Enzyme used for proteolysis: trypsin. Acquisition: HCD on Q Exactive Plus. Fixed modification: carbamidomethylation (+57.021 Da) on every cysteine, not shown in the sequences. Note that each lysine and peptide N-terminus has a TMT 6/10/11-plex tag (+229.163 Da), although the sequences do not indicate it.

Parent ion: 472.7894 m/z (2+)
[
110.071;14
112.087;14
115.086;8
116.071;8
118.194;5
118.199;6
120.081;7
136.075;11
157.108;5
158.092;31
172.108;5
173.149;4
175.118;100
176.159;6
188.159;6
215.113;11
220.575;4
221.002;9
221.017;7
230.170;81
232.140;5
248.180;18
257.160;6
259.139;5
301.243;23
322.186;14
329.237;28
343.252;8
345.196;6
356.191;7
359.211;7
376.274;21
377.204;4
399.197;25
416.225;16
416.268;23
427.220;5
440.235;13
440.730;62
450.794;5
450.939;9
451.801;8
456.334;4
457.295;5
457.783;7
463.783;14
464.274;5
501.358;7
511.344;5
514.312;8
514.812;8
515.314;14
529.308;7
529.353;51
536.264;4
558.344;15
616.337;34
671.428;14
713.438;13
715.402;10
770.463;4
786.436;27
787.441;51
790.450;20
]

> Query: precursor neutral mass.
943.564 Da, where the mass equals 2 times (m/z − 1.00728).

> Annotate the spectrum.
175.12 -> y1 +R | 232.14 -> y2 +G | 416.23 -> y4 +PS | 529.31 -> y5 +L | 616.34 -> y6 +S | 329.24 -> b1 +V | 416.27 -> b2 +S | 529.35 -> b3 +L | 713.44 -> b5 +PS | 770.46 -> b6 +G | 157.11 -> y1-18 | 158.09 -> y1-17 | 215.11 -> y2-17 | 399.20 -> y4-17 | 511.34 -> b3-18 | 301.24 -> a1 | 501.36 -> a3 | 463.78 -> p-18^2+ | 464.27 -> p-17^2+ | 112.09 -> imm R-17 | 230.17 -> tag ion

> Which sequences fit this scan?
  VSLPSGR (prob. 0.95)

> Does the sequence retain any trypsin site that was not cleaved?
Count: 0.

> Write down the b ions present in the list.
b1, b2, b3, b5 and b6.